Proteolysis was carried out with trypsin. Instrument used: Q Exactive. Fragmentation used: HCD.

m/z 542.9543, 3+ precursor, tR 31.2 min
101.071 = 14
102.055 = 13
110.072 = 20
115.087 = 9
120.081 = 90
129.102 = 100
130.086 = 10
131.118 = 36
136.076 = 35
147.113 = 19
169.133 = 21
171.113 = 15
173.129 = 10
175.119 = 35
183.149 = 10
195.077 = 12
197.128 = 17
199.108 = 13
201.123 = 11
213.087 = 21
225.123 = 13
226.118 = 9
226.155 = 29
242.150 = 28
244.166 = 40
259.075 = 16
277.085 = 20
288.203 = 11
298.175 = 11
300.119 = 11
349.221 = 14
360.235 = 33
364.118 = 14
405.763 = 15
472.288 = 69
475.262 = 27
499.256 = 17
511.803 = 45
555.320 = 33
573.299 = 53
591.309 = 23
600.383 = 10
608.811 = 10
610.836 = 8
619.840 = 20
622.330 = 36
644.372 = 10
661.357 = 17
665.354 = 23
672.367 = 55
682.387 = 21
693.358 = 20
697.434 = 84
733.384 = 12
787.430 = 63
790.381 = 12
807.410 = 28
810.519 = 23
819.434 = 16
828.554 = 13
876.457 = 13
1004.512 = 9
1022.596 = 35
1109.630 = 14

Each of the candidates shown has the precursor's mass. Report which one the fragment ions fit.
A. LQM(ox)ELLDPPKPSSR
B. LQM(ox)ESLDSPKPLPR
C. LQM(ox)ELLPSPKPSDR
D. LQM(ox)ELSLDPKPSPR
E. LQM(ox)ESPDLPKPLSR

Choose E, LQM(ox)ESPDLPKPLSR.

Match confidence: 99%
Peak annotations: 101.071: Imm-Q, 102.055: Imm-E, 175.119: y1, 225.123: b2-NH3, 242.150: b2, 298.175: internal-PLS, 300.119: internal-SPD, 349.221: y6++, 364.118: internal-M(ox)ES, 405.763: y7++, 472.288: y4, 511.803: y9++, 555.320: y10++, 600.383: y5, 610.836: y11-H2O++, 619.840: y11++, 661.357: y12-CH4SO++, 693.358: y12++, 697.434: y6, 810.519: y7, 1022.596: y9, 1109.630: y10